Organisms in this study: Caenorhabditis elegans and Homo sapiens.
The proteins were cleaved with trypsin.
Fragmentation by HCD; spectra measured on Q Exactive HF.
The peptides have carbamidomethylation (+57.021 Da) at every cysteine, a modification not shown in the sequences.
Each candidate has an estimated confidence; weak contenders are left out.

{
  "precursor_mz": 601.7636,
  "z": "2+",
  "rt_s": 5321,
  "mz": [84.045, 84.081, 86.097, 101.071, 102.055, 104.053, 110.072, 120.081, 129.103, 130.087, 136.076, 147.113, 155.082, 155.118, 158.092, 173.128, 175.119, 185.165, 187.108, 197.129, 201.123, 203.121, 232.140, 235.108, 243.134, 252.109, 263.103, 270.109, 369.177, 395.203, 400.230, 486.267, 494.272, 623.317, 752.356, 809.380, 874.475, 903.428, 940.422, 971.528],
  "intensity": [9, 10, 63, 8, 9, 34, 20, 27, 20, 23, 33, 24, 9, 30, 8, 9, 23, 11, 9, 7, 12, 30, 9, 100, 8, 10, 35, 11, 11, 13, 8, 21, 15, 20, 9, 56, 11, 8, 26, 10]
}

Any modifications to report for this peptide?
No modifications to list.

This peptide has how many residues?
10 residues.

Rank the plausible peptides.
DFMGEEVYGR (confident, 99%)

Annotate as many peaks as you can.
175.12: y1 | 232.14: y2 | 395.20: y3 | 494.27: y4 | 623.32: y5 | 752.36: y6 | 809.38: y7 | 940.42: y8 | 263.10: b2 | 158.09: y1-NH3 | 235.11: a2 | 84.05: immonium E-H2O | 102.06: immonium E | 104.05: immonium M | 120.08: immonium F | 136.08: immonium Y

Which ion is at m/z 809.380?
m/z 809.380 represents y7, namely the last 7 residues (GEEVYGR), charge 1+.